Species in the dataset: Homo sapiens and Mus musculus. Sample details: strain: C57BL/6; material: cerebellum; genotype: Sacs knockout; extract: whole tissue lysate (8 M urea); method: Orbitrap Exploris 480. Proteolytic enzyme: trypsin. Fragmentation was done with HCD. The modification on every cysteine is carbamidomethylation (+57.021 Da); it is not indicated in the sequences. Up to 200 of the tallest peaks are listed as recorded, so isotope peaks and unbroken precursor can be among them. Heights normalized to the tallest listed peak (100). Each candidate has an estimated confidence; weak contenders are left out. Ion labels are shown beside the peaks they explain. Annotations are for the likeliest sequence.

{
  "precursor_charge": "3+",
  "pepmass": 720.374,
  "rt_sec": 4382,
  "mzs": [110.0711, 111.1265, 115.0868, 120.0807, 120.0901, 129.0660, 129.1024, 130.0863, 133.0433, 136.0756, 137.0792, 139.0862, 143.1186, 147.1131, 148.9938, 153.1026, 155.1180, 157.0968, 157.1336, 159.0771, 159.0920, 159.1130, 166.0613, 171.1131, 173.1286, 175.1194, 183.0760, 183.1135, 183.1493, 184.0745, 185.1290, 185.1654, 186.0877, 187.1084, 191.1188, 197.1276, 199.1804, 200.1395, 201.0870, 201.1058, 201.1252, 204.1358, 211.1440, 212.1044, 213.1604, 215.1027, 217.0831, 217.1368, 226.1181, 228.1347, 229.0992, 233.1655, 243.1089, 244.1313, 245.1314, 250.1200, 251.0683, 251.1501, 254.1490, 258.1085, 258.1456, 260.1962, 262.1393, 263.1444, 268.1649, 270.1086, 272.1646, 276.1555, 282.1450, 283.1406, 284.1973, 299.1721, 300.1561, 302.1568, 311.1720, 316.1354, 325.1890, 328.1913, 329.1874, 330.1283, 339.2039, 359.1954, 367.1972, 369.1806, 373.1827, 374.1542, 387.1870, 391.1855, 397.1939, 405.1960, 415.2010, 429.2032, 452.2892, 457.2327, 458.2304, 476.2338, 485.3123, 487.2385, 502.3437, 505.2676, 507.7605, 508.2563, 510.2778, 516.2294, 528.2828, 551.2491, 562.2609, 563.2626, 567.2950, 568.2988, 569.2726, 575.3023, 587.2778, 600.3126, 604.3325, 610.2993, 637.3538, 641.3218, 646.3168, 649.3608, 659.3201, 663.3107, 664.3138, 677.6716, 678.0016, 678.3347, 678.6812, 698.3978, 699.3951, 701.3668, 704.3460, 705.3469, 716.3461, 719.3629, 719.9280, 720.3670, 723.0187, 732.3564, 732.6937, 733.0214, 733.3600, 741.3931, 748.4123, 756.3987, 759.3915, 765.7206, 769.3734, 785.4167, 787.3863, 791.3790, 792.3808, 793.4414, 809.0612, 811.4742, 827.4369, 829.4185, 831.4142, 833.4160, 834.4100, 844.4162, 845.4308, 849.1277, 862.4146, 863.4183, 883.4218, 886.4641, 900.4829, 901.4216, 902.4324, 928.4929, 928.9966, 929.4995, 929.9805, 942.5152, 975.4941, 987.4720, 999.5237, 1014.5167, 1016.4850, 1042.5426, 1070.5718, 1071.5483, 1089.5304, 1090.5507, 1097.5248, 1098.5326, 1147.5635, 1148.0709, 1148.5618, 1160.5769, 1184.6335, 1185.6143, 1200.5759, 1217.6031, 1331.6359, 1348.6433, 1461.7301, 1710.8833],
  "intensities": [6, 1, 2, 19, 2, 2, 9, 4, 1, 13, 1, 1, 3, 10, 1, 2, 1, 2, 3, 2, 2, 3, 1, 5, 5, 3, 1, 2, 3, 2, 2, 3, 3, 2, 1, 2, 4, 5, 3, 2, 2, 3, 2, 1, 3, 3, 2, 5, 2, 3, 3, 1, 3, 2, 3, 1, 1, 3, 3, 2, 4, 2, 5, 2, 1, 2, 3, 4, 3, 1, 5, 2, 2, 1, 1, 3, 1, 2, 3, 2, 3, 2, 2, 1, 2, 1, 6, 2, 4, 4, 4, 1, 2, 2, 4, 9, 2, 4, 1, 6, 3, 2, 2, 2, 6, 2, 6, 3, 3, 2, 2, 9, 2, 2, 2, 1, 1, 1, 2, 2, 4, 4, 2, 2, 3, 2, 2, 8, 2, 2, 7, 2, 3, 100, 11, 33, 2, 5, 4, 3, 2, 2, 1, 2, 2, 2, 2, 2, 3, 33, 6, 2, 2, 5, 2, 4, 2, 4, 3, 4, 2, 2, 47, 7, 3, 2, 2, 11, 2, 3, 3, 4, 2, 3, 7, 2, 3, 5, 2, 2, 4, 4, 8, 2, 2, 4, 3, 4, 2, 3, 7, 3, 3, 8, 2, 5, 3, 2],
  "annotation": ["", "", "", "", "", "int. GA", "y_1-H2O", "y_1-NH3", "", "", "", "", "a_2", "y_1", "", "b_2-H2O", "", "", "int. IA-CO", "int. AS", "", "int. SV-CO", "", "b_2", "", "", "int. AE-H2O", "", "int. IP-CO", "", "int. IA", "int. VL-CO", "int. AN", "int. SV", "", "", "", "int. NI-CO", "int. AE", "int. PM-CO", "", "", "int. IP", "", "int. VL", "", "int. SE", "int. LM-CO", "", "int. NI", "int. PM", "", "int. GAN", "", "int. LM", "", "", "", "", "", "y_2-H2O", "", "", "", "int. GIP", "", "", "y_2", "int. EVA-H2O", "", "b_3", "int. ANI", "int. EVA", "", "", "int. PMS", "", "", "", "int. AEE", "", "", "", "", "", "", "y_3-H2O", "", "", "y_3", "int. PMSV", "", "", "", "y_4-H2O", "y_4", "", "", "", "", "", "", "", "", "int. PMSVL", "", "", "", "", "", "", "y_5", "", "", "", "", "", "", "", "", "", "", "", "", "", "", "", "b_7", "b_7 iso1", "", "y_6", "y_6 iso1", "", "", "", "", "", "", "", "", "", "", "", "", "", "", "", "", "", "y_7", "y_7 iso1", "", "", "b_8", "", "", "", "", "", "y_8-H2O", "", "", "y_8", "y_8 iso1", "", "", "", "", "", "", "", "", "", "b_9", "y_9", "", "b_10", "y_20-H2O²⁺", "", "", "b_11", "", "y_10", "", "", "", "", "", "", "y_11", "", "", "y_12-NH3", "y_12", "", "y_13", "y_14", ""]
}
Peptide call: LGIPMSVLMGANIASEVAEEK
Confidence: confident
Molecular formula: C93H159N23O31S2; Bonds covered: 16 of 20; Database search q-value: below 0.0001; Protein: Glycerol-3-phosphate dehydrogenase [NAD(+)], cytoplasmic (Gpd1, P13707); Protein positions: 140-160; Residues whose order the peaks leave open: L1-G2, P4-V7